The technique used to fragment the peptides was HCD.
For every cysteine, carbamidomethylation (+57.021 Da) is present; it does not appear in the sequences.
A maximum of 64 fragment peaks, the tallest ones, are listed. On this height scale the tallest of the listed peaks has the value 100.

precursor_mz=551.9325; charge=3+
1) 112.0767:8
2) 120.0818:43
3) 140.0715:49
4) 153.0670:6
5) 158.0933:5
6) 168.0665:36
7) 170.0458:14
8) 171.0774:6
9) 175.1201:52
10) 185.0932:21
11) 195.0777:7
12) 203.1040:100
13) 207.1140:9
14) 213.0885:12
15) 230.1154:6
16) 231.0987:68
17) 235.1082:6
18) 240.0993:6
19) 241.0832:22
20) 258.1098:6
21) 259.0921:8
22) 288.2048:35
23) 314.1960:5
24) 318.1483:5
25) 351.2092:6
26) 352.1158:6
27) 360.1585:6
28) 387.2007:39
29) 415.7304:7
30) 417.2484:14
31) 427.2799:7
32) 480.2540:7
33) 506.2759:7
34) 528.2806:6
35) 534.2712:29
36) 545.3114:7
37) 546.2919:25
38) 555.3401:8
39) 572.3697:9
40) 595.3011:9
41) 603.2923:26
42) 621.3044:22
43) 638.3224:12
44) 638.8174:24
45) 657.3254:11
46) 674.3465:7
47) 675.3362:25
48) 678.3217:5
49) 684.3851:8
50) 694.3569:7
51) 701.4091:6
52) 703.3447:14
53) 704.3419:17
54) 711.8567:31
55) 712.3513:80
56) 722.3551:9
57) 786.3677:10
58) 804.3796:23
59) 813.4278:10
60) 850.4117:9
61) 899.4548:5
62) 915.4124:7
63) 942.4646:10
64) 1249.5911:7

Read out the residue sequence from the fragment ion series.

The precursor has m/z 551.9325 and charge 3+, which gives a neutral mass of 1652.776 Da.

We read the y series from the C-terminus, starting from water plus a proton (19.018):
y1 175.1201: +156.1023 = R
y2 288.2048: +113.0847 = L/I
y3 417.2484: +129.0436 = possibly E
y4 546.2919: +129.0435 = E
y5 675.3362: +129.0443 = E
y6 804.3796: +129.0434 = E
Last y -> MH+ (whole peptide): 849.40 = a gap of unknown composition

The b ladder begins at 1.007 (a proton) and is read from the N-terminus:
b? 387.2007: +386.1934 = a gap of unknown composition
b? 534.2712: +147.0705 = F
b? 621.3044: +87.0332 = S
b? 722.3551: +101.0507 = T
b? 850.4117: +128.0566 = Q

Together the steps give [gap 386.1934]FSTQEEE[gap 129.0436]LR, with each open stretch written as its mass. Leu and Ile weigh the same, so both are written L.

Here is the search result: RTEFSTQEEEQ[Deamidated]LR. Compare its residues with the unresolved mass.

386.1934: RTE, 386.191 by calculation
129.0436: Q[Deamidated], 129.043 by calculation
Whole peptide: calculated 1652.764 Da, measured 1652.776.

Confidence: 0.99
Explained peaks:
  175.1201 y1+
  120.0818 immonium F
  387.2007 b3+
  288.2048 y2+
  534.2712 b4+
  603.2923 b5-H2O+
  546.2919 y4+
  675.3362 y5+
  804.3796 y6+
  621.3044 b5+
  704.3419 b6-H2O+
  417.2484 y3+
  657.3254 y5-H2O+
  786.3677 y6-H2O+
  850.4117 b7+
  722.3551 b6+
  694.3569 a6+
  506.2759 a4+
  915.4124 y7-NH3+
  528.2806 y4-H2O+
  158.0933 y1-NH3+